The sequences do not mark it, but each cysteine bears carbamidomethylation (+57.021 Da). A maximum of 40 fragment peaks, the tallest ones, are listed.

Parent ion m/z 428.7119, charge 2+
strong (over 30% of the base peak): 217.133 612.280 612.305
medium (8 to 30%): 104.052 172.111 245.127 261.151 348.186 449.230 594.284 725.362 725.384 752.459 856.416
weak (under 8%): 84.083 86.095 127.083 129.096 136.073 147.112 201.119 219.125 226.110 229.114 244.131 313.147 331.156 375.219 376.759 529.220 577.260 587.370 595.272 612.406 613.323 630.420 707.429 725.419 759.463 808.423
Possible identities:
- MIYTSNK	99%
Mods: none
Error: -7.9 ppm
Observed mass: 855.409 Da
Order not fixed by the main ion series: none
What each peak is:
* 612.305 = y5
* 217.133 = a2
* 449.230 = y4
* 725.384 = y6
* 245.127 = b2
* 856.416 = p
* 348.186 = y3
* 104.052 = immonium M
* 261.151 = y2
* 594.284 = y5-H2O
* 595.272 = y5-NH3
* 147.112 = y1
* 86.095 = immonium L/I
* 331.156 = y3-NH3
* 244.131 = y2-NH3
* 136.073 = immonium Y

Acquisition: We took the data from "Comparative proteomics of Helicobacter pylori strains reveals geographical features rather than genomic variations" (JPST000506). Proteins were proteolysed with trypsin.